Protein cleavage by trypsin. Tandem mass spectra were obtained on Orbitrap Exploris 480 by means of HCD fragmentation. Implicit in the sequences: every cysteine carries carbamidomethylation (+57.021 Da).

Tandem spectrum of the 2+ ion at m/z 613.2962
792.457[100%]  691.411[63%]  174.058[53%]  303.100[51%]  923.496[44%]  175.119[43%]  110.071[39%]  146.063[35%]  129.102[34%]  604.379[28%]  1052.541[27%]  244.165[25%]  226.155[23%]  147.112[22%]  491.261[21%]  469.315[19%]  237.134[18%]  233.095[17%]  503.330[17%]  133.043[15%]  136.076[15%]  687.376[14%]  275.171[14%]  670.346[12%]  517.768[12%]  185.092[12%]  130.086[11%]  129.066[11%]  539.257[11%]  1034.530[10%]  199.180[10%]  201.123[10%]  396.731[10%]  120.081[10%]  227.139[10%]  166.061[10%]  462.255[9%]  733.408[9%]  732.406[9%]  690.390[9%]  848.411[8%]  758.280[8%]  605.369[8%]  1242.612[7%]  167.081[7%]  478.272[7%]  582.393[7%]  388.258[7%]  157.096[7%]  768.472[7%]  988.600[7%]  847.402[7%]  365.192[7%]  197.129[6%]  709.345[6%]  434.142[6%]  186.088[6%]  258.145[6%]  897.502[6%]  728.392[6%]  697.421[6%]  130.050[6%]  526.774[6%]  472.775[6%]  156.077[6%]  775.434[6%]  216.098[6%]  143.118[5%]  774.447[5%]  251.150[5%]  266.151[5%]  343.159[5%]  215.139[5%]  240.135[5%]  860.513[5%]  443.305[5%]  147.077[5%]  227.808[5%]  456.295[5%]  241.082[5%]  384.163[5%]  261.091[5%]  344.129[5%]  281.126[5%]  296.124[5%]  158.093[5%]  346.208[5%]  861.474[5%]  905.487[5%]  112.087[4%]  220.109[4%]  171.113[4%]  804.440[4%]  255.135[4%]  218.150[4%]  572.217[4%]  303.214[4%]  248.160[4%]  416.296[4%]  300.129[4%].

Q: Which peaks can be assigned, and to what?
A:
- 175.119: y1 +R
- 303.214: y2 +K
- 416.296: y3 +L
- 503.330: y4 +S
- 604.379: y5 +T
- 691.411: y6 +S
- 346.208: y6^2
- 792.457: y7 +T
- 396.731: y7^2
- 923.496: y8 +M
- 462.255: y8^2
- 1052.541: y9 +E
- 526.774: y9^2
- 174.058: b1 +[Acetyl]-M
- 303.100: b2 +E
- 434.142: b3 +M
- 158.093: y1-NH3
- 774.447: y7-H2O
- 775.434: y7-NH3
- 905.487: y8-H2O
- 1034.530: y9-H2O
- 517.768: y9-H2O^2
- 146.063: a1
- 201.123: int SL
- 233.095: int MT
- 261.091: int EM
- 112.087: imm(R-NH3)

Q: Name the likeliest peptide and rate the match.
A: [Acetyl]-MEMTSTSLKR [0.99]

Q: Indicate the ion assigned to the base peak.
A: m/z 792.457 represents y7, namely the last 7 residues (TSTSLKR), charge 1+.

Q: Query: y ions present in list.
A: y1, y2, y3, y4, y5, y6, y7, y8 and y9.

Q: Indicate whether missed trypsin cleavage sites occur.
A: The count is 1, after K9.